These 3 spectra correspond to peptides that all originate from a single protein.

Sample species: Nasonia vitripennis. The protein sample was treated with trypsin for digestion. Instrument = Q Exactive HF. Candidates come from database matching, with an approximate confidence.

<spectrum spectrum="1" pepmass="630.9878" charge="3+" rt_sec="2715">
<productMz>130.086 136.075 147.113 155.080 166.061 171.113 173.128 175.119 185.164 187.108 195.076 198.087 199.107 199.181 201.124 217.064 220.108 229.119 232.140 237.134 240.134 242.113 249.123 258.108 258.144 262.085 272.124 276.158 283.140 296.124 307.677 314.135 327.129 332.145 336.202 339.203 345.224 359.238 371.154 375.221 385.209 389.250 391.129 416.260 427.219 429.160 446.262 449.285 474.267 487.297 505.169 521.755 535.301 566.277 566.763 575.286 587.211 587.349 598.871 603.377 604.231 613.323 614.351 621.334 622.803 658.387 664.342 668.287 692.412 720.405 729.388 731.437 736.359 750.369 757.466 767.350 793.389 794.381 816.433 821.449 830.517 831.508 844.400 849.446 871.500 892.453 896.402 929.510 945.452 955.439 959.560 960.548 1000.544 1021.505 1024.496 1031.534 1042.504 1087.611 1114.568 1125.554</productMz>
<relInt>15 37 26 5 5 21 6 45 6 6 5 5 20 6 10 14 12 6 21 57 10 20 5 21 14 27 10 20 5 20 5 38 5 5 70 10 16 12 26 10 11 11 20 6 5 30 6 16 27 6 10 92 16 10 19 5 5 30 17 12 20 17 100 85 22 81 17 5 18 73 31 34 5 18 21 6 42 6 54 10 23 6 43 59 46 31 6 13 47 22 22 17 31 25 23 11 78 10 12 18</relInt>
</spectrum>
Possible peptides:
#1 VHVIGDVEPTDDPAAVEK - secure, 99%
Assignments: 130.086 [y1-NH3+], 147.113 [y1+], 237.134 [b2+], 240.134 [int PAA], 258.144 [y2-H2O+], 272.124 [int GDV], 276.158 [y2+], 296.124 [int PTD-H2O], 307.677 [y6++], 314.135 [int PTD], 336.202 [b3+], 339.203 [int PAAV], 375.221 [y3+], 385.209 [int VIGD], 427.219 [int VEPT], 429.160 [int PTDD], 446.262 [y4+], 449.285 [b4+], 521.755 [y10++], 614.351 [y6+], 621.334 [b6+], 692.412 [a7+], 720.405 [b7+], 821.449 [a8+], 844.400 [y8+], 849.446 [b8+], 945.452 [y9+], 1024.496 [y10-H2O+], 1042.504 [y10+]

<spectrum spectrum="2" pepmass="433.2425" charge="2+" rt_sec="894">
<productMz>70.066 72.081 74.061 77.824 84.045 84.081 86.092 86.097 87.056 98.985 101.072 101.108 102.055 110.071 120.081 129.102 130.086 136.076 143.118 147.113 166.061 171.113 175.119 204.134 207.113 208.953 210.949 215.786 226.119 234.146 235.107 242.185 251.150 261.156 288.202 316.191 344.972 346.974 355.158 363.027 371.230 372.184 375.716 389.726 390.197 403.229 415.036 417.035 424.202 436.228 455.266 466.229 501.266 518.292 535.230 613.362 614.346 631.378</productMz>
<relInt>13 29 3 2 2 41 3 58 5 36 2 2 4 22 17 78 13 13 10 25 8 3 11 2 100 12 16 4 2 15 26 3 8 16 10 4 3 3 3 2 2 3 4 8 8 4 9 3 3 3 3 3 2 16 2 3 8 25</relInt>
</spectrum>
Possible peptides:
#1 SFLKENK - secure, 99%
Assignments: 84.045 [immonium E-H2O], 84.081 [immonium K-NH3], 86.097 [immonium L/I], 87.056 [immonium N], 101.108 [immonium K], 102.055 [immonium E], 120.081 [immonium F], 129.102 [y1-H2O+], 130.086 [y1-NH3+], 147.113 [y1+], 207.113 [a2+], 235.107 [b2+], 242.185 [int LK], 261.156 [y2+], 316.191 [y5++], 371.230 [int LKE], 372.184 [y3-H2O+], 389.726 [y6++], 390.197 [y3+], 501.266 [y4-NH3+], 518.292 [y4+], 613.362 [y5-H2O+], 614.346 [y5-NH3+], 631.378 [y5+]

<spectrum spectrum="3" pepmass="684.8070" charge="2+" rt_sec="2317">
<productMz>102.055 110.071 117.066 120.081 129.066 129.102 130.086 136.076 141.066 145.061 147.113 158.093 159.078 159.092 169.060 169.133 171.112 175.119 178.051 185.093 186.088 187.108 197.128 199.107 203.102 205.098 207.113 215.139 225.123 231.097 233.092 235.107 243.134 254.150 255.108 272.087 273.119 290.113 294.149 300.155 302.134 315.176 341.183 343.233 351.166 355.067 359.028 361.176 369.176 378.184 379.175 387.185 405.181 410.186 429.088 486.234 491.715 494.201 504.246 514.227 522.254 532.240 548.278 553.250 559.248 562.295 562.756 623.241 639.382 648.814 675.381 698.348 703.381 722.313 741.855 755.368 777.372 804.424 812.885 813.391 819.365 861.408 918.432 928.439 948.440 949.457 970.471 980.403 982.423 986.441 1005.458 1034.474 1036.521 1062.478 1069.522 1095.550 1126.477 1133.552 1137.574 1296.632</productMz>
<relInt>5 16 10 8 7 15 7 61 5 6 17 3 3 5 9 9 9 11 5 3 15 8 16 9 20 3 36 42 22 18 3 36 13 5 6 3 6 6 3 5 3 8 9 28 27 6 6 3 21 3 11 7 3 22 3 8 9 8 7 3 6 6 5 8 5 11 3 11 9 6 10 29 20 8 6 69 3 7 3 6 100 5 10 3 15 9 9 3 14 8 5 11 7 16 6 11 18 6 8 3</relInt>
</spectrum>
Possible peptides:
#1 ELGSYPVEDGM[Oxidation]R - secure, 99%
Assignments: 102.055 [a1+], 136.076 [immonium Y], 158.093 [y1-NH3+], 175.119 [y1+], 215.139 [a2+], 225.123 [b2-H2O+], 243.134 [b2+], 300.155 [b3+], 315.176 [y3-CH4SO+], 369.176 [b4-H2O+], 378.184 [y7-CH4SO++], 379.175 [y3+], 387.185 [b4+], 410.186 [y7++], 491.715 [y8++], 494.201 [y4+], 532.240 [b5-H2O+], 559.248 [y5-CH4SO+], 623.241 [y5+], 722.313 [y6+], 755.368 [y7-CH4SO+], 819.365 [y7+], 918.432 [y8-CH4SO+], 982.423 [y8+], 1005.458 [y9-CH4SO+], 1062.478 [y10-CH4SO+], 1126.477 [y10+]
Probably co-isolated: AYVDDTPALQM[Oxidation]K/2 at m/z 684.33, with 147.113 [y1+], 235.107 [b2+], 294.149 [y2+], 703.381 [y6+], 804.424 [y7+], 1034.474 [y9+], 1133.552 [y10+]

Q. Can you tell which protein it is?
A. CAP-Gly domain-containing protein (100115947, A0A7M7GDJ0).

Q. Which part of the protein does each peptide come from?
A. ELGSYPVEDGMR (75-86), VHVIGDVEPTDDPAAVEK (87-104), SFLKENK (121-127).

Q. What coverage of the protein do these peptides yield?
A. Covered: 37 of 243 residues = 15%.